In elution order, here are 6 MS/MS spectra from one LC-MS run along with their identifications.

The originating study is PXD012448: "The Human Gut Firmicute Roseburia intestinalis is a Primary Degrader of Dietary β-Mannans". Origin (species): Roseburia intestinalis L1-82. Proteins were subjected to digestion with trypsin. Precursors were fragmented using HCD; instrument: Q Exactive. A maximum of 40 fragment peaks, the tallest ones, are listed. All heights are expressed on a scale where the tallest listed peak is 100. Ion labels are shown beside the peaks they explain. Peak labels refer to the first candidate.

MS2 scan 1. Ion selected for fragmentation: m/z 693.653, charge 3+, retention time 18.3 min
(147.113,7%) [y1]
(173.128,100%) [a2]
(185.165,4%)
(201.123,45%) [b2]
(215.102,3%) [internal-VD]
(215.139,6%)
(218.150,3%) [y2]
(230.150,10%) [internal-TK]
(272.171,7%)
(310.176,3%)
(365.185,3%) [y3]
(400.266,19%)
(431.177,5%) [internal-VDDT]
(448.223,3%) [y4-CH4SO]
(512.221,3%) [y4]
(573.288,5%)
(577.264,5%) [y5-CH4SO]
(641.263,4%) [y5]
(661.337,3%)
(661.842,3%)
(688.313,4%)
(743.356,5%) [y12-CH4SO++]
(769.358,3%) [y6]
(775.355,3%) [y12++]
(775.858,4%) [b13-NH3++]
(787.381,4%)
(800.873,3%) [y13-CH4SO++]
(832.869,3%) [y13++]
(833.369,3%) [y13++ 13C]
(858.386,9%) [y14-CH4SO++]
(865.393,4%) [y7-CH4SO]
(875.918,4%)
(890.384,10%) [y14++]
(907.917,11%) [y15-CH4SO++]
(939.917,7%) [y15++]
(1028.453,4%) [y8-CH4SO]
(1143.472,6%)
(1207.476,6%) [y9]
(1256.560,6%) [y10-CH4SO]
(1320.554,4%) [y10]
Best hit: SLVDDTKIDYC(cam)KEM(ox)M(ox)AK
ID confidence: confident
Next best: none
Intensity explained: 80%

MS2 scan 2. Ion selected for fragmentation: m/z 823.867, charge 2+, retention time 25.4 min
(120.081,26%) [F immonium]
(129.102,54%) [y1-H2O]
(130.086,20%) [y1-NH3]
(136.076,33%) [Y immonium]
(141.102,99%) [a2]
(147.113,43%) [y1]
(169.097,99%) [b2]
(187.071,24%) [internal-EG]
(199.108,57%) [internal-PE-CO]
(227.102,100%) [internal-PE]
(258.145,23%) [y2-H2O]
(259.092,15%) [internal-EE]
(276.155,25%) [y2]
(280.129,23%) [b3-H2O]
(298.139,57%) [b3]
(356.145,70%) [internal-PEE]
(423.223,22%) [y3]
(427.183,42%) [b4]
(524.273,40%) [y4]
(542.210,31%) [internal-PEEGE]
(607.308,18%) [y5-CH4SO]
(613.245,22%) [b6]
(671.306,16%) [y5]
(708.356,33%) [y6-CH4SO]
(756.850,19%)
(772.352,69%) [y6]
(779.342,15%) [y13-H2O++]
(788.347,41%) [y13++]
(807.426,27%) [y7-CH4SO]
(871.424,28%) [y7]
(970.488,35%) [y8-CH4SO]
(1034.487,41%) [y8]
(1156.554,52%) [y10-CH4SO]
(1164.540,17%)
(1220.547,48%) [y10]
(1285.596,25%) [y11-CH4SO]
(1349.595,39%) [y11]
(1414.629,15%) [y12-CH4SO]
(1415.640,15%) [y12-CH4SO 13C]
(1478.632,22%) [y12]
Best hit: APEEGEYVTM(ox)TFEK
ID confidence: confident
Next best: none
Intensity explained: 98%

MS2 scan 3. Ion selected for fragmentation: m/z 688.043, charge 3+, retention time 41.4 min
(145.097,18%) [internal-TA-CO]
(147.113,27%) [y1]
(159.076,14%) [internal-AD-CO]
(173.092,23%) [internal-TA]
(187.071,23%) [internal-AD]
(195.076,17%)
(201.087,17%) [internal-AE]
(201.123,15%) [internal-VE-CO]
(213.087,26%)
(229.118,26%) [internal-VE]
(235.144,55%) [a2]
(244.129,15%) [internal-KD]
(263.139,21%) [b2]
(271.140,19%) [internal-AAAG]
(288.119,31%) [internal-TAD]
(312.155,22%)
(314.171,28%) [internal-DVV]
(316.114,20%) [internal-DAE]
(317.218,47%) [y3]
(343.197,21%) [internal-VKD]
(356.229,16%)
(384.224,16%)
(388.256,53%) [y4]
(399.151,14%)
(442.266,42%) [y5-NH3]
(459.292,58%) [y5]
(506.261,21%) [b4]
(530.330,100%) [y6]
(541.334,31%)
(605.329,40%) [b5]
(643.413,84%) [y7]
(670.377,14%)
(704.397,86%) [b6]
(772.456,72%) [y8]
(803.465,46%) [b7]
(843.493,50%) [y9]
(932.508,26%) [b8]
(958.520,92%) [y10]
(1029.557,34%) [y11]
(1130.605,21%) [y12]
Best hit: YVKDVVVETADAEIAAAGIK
ID confidence: confident
Next best: none
Intensity explained: 89%

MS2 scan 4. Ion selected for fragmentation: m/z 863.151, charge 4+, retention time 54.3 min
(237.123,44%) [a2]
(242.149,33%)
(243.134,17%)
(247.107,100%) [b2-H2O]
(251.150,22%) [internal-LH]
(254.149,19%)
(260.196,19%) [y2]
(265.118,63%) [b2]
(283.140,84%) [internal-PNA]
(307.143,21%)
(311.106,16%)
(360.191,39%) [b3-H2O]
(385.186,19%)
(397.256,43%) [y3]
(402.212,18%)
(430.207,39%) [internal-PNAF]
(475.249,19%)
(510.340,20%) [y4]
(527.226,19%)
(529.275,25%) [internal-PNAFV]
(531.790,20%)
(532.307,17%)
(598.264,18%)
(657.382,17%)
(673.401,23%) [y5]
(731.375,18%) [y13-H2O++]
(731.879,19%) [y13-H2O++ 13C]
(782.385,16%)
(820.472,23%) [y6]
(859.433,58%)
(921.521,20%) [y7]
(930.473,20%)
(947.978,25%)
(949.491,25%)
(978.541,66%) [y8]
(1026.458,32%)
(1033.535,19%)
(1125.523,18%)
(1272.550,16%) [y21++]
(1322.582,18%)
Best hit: YTIPNAFVMEYEEHMDDETGVGTFYLHIK
ID confidence: probable
Next best: none
Intensity explained: 58%

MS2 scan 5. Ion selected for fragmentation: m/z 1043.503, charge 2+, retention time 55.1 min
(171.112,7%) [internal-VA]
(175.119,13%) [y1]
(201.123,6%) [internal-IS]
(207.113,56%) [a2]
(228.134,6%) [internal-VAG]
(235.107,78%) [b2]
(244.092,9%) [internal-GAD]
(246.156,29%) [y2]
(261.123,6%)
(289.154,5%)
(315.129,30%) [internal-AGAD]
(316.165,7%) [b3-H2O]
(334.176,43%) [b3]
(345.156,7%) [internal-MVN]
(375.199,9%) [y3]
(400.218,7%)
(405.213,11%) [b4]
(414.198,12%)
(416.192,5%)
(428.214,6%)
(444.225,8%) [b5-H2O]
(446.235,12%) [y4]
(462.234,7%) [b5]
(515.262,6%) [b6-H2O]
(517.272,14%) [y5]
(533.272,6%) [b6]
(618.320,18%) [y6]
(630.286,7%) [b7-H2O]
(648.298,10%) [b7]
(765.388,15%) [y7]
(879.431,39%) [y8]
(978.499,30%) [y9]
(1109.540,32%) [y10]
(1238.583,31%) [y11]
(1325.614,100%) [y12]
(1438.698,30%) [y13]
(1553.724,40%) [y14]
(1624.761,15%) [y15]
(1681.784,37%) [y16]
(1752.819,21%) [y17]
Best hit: SFVAGADISEMVNFTAAEAR
ID confidence: confident
Next best: none
Intensity explained: 95%

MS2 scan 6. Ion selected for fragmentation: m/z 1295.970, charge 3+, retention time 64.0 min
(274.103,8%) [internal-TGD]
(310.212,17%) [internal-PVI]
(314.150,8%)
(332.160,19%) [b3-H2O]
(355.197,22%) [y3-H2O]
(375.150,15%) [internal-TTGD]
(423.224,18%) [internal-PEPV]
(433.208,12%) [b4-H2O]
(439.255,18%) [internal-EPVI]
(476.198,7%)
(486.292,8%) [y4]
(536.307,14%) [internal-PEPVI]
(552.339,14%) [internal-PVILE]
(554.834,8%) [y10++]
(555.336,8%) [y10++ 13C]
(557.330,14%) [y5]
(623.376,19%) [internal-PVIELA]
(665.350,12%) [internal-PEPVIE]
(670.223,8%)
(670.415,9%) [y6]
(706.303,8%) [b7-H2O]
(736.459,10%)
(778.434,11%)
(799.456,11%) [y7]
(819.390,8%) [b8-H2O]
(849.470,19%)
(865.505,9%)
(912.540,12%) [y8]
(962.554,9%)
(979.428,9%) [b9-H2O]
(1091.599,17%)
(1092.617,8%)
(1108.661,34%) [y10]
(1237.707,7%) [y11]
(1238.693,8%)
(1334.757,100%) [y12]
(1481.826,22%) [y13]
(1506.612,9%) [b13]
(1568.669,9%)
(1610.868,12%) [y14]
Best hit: FTTTGDTIC(cam)DEQHPVILESMEFPEPVIELAIEPK
ID confidence: probable
Next best: none
Intensity explained: 79%